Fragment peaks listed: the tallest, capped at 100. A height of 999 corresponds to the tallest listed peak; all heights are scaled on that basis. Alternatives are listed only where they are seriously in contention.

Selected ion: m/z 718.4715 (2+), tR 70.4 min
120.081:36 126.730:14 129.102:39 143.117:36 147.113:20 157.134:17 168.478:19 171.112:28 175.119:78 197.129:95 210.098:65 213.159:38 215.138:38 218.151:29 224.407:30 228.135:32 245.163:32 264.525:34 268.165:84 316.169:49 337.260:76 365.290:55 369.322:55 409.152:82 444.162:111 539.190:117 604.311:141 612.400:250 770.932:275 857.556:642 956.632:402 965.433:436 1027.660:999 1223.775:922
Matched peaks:
* 175.119 = y1 +R
* 857.556 = y7
* 956.632 = y8 +V
* 1027.660 = y9 +A
* 1223.775 = y11 +PV
* 612.400 = y11²⁺
* 213.159 = b2 +LV
* 143.117 = int. VA-CO
* 171.112 = int. VA
* 197.129 = int. VP
* 215.138 = int. TL
* 228.135 = int. LN
* 268.165 = int. PVA
Potential peptides:
- LVPVAVTLNLLKR - 0.90
PTMs: none
Molecular formula: C67H122N18O16
Mass error: -0.1 ppm
Explained intensity: 68%
Backbone bonds with an ion: 5 of 12
Measured neutral mass: 1434.928 Da
Residues whose order the peaks leave open: L1-V2, P3-V4, T7-K12

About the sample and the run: The specimen is from Chlamydomonas reinhardtii. Cells disrupted with glass beads; membrane-enriched pellet solubilized in SDS/Laemmli, stacked in NuPAGE gel, in-gel trypsin digestion; nanoLC-MS/MS on a C18 column with 120-min gradient, Q Exactive HF, label-free. Experimental condition: material: cells, membrane-enriched pellet; treatment: control (UV-B blocked); time: 16 h; medium: High Salt Medium. The protein sample was treated with trypsin for digestion. Analysis was carried out on Q Exactive HF.